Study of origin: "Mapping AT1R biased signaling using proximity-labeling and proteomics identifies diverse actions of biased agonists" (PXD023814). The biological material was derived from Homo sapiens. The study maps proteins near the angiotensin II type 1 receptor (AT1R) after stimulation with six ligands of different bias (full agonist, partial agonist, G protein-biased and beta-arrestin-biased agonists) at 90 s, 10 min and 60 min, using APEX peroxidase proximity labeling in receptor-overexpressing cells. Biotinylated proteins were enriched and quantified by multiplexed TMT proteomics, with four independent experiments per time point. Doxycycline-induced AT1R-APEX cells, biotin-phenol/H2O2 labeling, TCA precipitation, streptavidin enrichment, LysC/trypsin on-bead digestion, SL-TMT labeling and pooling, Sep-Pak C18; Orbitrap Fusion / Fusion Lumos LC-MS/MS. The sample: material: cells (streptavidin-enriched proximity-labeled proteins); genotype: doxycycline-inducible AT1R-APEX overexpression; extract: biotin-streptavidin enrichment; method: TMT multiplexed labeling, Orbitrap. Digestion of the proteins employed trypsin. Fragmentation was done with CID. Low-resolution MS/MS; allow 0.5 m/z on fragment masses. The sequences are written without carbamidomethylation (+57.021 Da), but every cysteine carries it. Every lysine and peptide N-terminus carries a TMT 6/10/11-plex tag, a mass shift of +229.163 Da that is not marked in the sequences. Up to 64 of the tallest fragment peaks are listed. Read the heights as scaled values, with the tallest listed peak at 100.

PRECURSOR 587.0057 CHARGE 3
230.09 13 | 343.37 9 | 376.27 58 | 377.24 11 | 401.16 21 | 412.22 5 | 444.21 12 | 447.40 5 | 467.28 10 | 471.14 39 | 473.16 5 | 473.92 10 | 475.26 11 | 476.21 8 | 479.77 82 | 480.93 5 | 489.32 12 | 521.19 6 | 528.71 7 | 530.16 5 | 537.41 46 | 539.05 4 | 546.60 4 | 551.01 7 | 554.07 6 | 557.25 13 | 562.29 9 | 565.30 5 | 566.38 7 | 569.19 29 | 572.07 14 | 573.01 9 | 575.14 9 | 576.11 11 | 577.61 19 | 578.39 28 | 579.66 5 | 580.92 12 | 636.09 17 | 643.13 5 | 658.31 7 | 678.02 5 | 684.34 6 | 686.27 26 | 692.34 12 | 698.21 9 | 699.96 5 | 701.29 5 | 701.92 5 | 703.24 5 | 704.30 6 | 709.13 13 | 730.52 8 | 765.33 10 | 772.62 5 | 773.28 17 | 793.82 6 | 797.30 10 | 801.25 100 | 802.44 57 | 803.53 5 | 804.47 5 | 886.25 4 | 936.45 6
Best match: LTLEDQATFIK + a sodium ion in place of a proton (+21.982 Da) (site open)
Confidence: 90%
Source protein: Dystroglycan 1 (DAG1, Q14118)
Species: Homo sapiens
Annotation: 376.27 (y1), 377.24 (y1 M+1), 412.22 (b5++), 444.21 (b2), 467.28 (b6-H2O++), 471.14 (y2-H2O), 489.32 (y2), 537.41 (y7++), 557.25 (b3), 562.29 (b8++), 580.92 (parent-H2O+++), 636.09 (b9++ or y3), 686.27 (b4), 692.34 (b10++), 709.13 (y10++), 936.45 (y6)